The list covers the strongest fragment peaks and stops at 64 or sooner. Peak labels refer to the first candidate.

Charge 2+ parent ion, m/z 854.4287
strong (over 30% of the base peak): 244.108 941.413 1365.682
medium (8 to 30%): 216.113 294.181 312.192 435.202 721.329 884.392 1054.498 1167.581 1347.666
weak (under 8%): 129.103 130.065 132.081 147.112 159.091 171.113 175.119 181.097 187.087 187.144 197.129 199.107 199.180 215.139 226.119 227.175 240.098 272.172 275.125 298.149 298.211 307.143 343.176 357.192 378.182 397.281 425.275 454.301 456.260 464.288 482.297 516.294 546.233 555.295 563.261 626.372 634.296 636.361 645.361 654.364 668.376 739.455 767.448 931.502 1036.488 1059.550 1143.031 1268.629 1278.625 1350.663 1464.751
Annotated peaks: 129.103 (y1-H2O); 147.112 (y1); 159.091 (Imm-W); 171.113 (internal LG); 181.097 (internal PT-H2O); 187.144 (internal TL-CO); 197.129 (internal VP); 199.107 (internal PT); 199.180 (internal LL-CO); 215.139 (internal TL); 216.113 (a2); 227.175 (internal LL); 244.108 (b2); 294.181 (internal PTL-H2O); 307.143 (y2); 312.192 (internal PTL); 343.176 (b3); 378.182 (y3); 425.275 (internal PTLL); 435.202 (y4); 482.297 (internal PTLLG); 546.233 (y5-NH3); 563.261 (y5); 634.296 (y6); 645.361 (internal PTLLGY); 654.364 (b6); 721.329 (y7); 739.455 (a7); 767.448 (b7); 884.392 (y8); 941.413 (y9); 1036.488 (y10-H2O); 1054.498 (y10); 1167.581 (y11); 1268.629 (y12); 1347.666 (y13-H2O); 1365.682 (y13); 1464.751 (y14)
Sequence: GWVPTLLGYSAQGAC[Carbamidomethyl]K
Certainty: very strong
Could also be: -
Theoretical neutral mass: 1706.8450 Da
Error: -1.3 ppm
Intensity explained: 90%
Bonds covered: 14 of 15
From protein: Mitochondrial phosphate carrier protein 3, mitochondrial (MPT3, Q9FMU6)
Position in protein: 135-150
Precursor neutral mass: 1706.843 Da
Order not shown by the fragments: G1-W2

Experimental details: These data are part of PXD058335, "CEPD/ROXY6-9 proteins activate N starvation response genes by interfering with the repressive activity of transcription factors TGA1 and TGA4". The sample analysed here came from Arabidopsis thaliana. Experimental condition: strain: Col-0; material: root; treatment: biotin 150 µM, 1 h; extract: streptavidin pull-down of biotinylated proteins. Digestion of the proteins employed trypsin. Recorded on Q Exactive HF. Peaks come from MaxQuant's processed lists, in which most multiply charged fragments are given as 1+.